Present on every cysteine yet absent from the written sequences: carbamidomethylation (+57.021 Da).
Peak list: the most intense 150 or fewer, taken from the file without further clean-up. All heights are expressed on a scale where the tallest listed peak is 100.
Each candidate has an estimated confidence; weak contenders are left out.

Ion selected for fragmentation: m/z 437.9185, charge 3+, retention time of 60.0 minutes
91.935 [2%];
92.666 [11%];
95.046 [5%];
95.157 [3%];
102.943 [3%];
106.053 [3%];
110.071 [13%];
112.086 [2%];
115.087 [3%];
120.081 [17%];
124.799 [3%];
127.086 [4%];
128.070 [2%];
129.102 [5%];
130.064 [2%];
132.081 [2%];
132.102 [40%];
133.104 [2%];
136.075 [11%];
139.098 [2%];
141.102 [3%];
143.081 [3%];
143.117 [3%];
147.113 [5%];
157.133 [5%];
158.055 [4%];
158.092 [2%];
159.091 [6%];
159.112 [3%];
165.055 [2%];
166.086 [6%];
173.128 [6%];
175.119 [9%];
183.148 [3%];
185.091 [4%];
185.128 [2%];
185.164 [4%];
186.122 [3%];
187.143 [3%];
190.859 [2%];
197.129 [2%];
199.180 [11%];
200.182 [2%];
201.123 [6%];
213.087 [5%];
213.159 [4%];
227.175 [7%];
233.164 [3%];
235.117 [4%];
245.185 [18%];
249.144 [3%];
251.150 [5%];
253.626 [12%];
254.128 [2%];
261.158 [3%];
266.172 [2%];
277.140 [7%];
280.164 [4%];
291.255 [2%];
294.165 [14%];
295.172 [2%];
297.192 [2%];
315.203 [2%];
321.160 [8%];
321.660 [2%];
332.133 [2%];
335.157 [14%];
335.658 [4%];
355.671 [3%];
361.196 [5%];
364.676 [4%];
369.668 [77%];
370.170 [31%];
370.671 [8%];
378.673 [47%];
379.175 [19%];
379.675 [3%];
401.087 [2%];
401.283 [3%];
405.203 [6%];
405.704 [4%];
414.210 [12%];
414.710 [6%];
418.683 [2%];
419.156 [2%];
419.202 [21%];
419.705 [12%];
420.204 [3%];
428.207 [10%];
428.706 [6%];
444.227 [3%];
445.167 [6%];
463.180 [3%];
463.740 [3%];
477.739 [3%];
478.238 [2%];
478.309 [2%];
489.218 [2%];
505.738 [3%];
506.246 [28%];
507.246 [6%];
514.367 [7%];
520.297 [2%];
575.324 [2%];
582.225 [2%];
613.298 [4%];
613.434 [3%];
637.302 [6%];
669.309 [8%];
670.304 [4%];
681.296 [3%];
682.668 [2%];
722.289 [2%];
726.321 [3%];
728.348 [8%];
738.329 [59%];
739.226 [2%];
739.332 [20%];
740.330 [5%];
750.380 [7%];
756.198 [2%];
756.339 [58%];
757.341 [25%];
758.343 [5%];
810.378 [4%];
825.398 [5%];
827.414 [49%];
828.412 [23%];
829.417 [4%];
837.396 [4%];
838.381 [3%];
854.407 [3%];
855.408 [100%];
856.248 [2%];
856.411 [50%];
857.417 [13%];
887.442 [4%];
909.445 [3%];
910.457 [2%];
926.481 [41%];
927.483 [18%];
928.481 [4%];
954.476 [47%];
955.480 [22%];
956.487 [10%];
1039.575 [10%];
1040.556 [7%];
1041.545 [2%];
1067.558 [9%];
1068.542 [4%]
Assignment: RHPDYSVVLLL
Assignment confidence: near certain, 99%
Runners-up: n/a
Mods: none
Formula: C61H98N16O16
Theoretical neutral mass: 1310.7347 Da
Precursor error: -0.8 ppm
Explained intensity: 74%
Organism: Homo sapiens
Observed mass: 1310.734 Da
Residues the ladder does not order: R1-H2, P3-D4
What each peak is:
  110.071 imm H
  112.086 imm R-17
  132.102 y_1
  133.104 y_1 iso1
  136.075 imm Y
  185.091 int(PD-28)
  185.164 int(VL-28)
  213.087 int(PD)
  213.159 int(VL)
  227.175 y_2-18
  235.117 int(HP)
  245.185 y_2
  253.626 b_4^2
  254.128 b_4^2 iso1
  266.172 a_2
  277.140 b_2-17
  294.165 b_2
  335.157 b_5^2
  335.658 b_5^2 iso1
  369.668 b_6-18^2
  370.170 b_6-18^2 iso1
  370.671 b_6-18^2 iso2
  378.673 b_6^2
  379.175 b_6^2 iso1
  379.675 b_6^2 iso2
  419.202 b_7-18^2
  419.705 b_7-18^2 iso1
  420.204 b_7-18^2 iso2
  428.207 b_7^2
  428.706 b_7^2 iso1
  463.180 int(PDYS)
  477.739 b_8^2
  478.238 b_8^2 iso1
  489.218 b_4-17
  506.246 b_4
  507.246 b_4 iso1
  669.309 b_5
  728.348 a_6
  738.329 b_6-18
  739.332 b_6-18 iso1
  740.330 b_6-18 iso2
  756.339 b_6
  757.341 b_6 iso1
  758.343 b_6 iso2
  827.414 a_7
  828.412 a_7 iso1
  829.417 a_7 iso2
  837.396 b_7-18
  838.381 b_7-17
  855.408 b_7
  856.411 b_7 iso1
  857.417 b_7 iso2
  926.481 a_8
  927.483 a_8 iso1
  928.481 a_8 iso2
  954.476 b_8
  955.480 b_8 iso1
  956.487 b_8 iso2
  1067.558 b_9

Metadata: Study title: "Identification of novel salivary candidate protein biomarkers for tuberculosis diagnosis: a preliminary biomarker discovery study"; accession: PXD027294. Sample organism: Homo sapiens. Sample details: material: saliva. Proteolysis: trypsin. Acquired on Q Exactive with HCD.